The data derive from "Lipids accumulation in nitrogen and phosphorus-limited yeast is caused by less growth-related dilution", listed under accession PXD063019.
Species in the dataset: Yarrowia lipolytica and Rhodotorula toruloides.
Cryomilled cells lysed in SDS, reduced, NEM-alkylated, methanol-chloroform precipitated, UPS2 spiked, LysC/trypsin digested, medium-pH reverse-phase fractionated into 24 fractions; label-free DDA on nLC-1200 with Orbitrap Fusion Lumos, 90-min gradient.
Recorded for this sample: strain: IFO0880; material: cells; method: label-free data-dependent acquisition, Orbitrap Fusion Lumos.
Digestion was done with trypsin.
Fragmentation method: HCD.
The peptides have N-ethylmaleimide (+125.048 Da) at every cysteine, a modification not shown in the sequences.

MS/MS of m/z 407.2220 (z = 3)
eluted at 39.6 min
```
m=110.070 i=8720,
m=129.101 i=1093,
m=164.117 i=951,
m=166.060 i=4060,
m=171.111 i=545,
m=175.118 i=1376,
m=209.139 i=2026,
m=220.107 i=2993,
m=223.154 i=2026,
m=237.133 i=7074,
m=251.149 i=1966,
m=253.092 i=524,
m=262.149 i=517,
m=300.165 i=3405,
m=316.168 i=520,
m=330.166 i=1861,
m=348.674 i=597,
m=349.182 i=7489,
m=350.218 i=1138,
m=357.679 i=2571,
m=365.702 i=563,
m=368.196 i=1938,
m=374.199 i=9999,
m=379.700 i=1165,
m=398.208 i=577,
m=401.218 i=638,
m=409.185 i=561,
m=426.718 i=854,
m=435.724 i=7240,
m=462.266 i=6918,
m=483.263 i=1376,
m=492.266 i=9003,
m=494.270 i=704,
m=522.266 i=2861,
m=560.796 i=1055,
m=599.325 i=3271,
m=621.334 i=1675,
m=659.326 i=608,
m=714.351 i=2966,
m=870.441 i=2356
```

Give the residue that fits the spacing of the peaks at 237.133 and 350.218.
The gap amounts to 113.085; the matching residue is leucine or isoleucine (L/I) at residue mass 113.084.

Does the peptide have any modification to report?
No, there is none to report.

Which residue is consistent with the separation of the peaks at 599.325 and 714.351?
Gap of 115.026 observed, consistent with residue mass 115.027 for aspartate (D).

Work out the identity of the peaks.
175.118 y1; 262.149 y2; 349.182 y3; 462.266 y4; 599.325 y5; 300.165 y5²⁺; 714.351 y6; 357.679 y6²⁺; 870.441 y8; 435.724 y8²⁺; 492.266 y9²⁺; 560.796 y10²⁺; 374.199 y10³⁺; 237.133 b2; 350.218 b3; 621.334 b6; 379.700 b7²⁺; 348.674 y6-H2O²⁺; 398.208 y7-H2O²⁺; 426.718 y8-H2O²⁺; 483.263 y9-H2O²⁺; 209.139 a2; 401.218 parent-H2O³⁺; 171.111 internal-LG; 223.154 internal-HL-CO; 251.149 internal-HL; 253.092 internal-DH; 409.185 internal-GVDH; 110.070 imm H

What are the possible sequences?
VHLGVDHLSSR [0.99]